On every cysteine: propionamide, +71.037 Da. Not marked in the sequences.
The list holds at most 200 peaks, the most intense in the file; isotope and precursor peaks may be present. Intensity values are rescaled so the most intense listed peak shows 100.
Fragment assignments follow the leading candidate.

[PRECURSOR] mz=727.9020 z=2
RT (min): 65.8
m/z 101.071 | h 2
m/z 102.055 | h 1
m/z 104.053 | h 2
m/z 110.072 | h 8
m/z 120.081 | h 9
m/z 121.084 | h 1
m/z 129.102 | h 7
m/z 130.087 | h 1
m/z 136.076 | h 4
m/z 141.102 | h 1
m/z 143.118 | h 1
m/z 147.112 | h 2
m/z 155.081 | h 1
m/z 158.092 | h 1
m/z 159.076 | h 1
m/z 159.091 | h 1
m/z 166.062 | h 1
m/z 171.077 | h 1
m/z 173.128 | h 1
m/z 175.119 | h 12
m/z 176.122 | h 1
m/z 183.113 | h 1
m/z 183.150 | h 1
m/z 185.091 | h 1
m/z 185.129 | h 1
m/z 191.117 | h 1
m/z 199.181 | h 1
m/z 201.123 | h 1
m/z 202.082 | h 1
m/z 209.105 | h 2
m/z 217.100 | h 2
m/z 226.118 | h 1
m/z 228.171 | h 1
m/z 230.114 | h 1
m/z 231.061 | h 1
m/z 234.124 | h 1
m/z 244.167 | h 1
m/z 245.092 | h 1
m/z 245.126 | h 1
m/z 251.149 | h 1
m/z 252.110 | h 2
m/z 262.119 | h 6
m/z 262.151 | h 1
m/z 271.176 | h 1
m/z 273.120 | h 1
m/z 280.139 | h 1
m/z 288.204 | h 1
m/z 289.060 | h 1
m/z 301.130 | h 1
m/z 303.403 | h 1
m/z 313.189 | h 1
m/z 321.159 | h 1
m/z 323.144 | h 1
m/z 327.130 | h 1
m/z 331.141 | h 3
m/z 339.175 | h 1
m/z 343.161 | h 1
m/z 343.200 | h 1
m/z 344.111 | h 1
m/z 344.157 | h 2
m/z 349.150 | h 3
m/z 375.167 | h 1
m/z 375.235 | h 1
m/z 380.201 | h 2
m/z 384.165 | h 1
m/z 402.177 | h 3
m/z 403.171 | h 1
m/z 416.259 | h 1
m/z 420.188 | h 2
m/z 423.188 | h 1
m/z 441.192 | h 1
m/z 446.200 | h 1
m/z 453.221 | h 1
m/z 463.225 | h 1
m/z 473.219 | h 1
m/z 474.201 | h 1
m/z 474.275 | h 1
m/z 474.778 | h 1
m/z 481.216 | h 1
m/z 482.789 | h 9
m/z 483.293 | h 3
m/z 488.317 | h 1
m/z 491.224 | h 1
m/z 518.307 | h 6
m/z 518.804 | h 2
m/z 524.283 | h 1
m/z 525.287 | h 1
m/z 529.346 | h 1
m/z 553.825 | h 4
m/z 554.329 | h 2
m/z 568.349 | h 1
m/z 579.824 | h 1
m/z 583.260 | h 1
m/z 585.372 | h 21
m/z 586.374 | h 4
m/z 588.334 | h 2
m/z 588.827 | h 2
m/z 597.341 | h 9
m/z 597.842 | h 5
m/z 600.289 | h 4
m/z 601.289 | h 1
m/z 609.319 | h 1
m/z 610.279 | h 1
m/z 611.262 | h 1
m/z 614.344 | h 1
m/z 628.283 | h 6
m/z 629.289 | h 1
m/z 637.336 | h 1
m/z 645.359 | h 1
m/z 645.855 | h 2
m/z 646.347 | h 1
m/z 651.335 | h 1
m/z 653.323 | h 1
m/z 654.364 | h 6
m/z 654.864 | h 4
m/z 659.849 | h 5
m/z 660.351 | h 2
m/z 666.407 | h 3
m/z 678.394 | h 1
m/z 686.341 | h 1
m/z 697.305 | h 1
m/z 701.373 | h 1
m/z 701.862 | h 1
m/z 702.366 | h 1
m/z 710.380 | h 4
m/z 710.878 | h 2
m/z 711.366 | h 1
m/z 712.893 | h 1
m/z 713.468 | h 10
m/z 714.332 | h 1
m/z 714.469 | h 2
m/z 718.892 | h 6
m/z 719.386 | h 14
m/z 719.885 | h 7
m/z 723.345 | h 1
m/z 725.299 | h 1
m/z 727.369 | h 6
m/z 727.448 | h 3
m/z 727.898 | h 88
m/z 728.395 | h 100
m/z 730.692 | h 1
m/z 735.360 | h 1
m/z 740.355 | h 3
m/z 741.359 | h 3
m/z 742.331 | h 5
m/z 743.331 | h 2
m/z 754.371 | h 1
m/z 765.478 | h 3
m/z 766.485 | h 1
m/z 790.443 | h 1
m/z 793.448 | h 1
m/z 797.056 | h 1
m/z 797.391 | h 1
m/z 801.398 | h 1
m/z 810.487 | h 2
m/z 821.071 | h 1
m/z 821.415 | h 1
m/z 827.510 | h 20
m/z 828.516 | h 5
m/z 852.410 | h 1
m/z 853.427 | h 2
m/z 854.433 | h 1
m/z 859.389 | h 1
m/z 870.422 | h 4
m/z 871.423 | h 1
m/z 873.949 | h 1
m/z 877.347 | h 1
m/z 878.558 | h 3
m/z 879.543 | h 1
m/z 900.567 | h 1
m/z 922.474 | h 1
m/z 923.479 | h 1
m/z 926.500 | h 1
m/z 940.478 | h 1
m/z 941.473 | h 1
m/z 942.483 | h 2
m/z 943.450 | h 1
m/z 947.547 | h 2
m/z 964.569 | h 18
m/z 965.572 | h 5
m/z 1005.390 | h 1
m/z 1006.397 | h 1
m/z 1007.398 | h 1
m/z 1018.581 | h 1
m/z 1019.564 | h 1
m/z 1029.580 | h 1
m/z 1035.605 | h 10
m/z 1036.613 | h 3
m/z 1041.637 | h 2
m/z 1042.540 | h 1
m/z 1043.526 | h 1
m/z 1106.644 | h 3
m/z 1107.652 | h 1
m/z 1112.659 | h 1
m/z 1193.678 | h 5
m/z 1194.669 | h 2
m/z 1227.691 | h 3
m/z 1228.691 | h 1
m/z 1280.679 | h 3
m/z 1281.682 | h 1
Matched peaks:
imm. H	110.072
imm. F	120.081
imm. F M+1	121.084
y(1)-NH3	158.092
int SA	159.076
int SL-CO	173.128
y(1)	175.119
y(1) M+1	176.122
int SL-H2O	183.113
int PS	185.091
int SL	201.123
int NS	202.082
int AH	209.105
int SAA	230.114
a(2)	234.124
b(2)-NH3	245.092
int HN	252.110
b(2)	262.119
y(2)-NH3	271.176
int NSA	273.120
int AAH	280.139
y(2)	288.204
int KPS	313.189
a(3)	321.159
int AHN	323.144
b(3)-H2O	331.141
int NSAA	344.157
b(3)	349.150
int HNK	380.201
b(4)-H2O	402.177
b(4)	420.188
b(5)-H2O	473.219
b(5)-NH3	474.201
y(8)-NH3(2+)	474.275
y(8)-NH3(2+) M+1	474.778
y(8)(2+)	482.789
y(8)(2+) M+1	483.293
y(4)	488.317
b(5)	491.224
y(9)(2+)	518.307
y(9)(2+) M+1	518.804
y(10)(2+)	553.825
y(10)(2+) M+1	554.329
y(5)-NH3	568.349
y(5)	585.372
y(5) M+1	586.374
y(11)-H2O(2+)	588.334
y(11)-NH3(2+)	588.827
y(11)(2+)	597.341
y(11)(2+) M+1	597.842
a(6)	600.289
a(6) M+1	601.289
b(6)-H2O	610.279
b(6)-NH3	611.262
b(6)	628.283
b(6) M+1	629.289
y(12)-H2O(2+)	645.359
y(12)-NH3(2+)	645.855
y(12)(2+)	654.364
y(12)(2+) M+1	654.864
y(6)	713.468
a(7)	714.332
y(6) M+1	714.469
prec-H2O(2+)	718.892
prec-NH3(2+)	719.386
prec-NH3(2+) M+1	719.885
b(7)-NH3	725.299
prec(2+)	727.898
prec(2+) M+1	728.395
b(7)	742.331
b(7) M+1	743.331
y(7)-NH3	810.487
y(7)	827.510
y(7) M+1	828.516
b(8)-H2O	852.410
b(8)	870.422
b(8) M+1	871.423
y(8)-NH3	947.547
y(8)	964.569
y(8) M+1	965.572
y(9)-NH3	1018.581
y(9)	1035.605
y(9) M+1	1036.613
y(10)	1106.644
y(10) M+1	1107.652
y(11)	1193.678
b(12)	1280.679
b(12) M+1	1281.682
Rank 1: FNSAAHNKPSLIR
Probability: 0.99
Other candidates: nothing close
Modified residues: none
Chemical formula: C64H103N21O18
Backbone bonds with an ion: 11 of 12
Organism: Homo sapiens
Neutral mass: 1453.789 Da
Peptide ends: one end was not made by the enzyme

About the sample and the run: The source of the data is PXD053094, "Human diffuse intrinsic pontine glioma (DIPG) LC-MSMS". Origin (species): Homo sapiens. Sample details: material: anti-Flag immunoprecipitate from whole-cell lysate; extract: Flag affinity pull-down, SDS-PAGE gel bands. Digestion: trypsin. How were the spectra acquired? On Q Exactive HF, using HCD.